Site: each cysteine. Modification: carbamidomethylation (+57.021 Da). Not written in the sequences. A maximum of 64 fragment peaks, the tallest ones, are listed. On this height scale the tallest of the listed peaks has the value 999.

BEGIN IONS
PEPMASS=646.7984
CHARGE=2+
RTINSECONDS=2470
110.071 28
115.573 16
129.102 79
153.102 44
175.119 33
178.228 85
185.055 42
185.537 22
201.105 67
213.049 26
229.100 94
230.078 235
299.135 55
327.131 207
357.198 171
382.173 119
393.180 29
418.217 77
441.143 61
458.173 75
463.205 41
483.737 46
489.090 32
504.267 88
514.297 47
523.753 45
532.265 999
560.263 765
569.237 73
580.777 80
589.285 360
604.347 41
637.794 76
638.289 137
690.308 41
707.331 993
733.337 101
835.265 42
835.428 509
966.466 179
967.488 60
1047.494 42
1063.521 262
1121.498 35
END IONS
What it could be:
1) DNPMKFPCQR (confidence 99%)
Molecular formula: C54H85N17O16S2; Calculated monoisotopic mass: 1291.5802 Da; Intensity explained: 89%; Protein match: Complement C3 (C3, Q2UVX4); Residues: 698-707; Taxon: Bos taurus; Neutral mass: 1291.582 Da; Residues the ladder does not order: C8-Q9
Annotation:
* 175.119 = y1
* 463.205 = y3
* 560.263 = y4
* 707.331 = y5
* 835.428 = y6
* 418.217 = y6^2+
* 966.466 = y7
* 483.737 = y7^2+
* 1063.521 = y8
* 532.265 = y8^2+
* 589.285 = y9^2+
* 230.078 = b2
* 327.131 = b3
* 458.173 = b4
* 733.337 = b6
* 690.308 = y5-NH3
* 523.753 = y8-NH3^2+
* 580.777 = y9-NH3^2+
* 213.049 = b2-NH3
* 441.143 = b4-NH3
* 569.237 = b5-NH3
* 299.135 = a3
* 637.794 = prec-H2O^2+
* 638.289 = prec-NH3^2+
* 201.105 = int PM-CO
* 229.100 = int PM
* 357.198 = int PMK
* 504.267 = int PMKF

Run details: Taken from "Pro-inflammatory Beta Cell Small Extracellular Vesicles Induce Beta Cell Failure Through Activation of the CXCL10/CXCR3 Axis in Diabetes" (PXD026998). The sample under study is from Mus musculus. Sample details: strain: MIN6; material: small extracellular vesicles from beta cells. The protein sample was treated with trypsin for digestion. Acquisition: HCD on Orbitrap Fusion Lumos.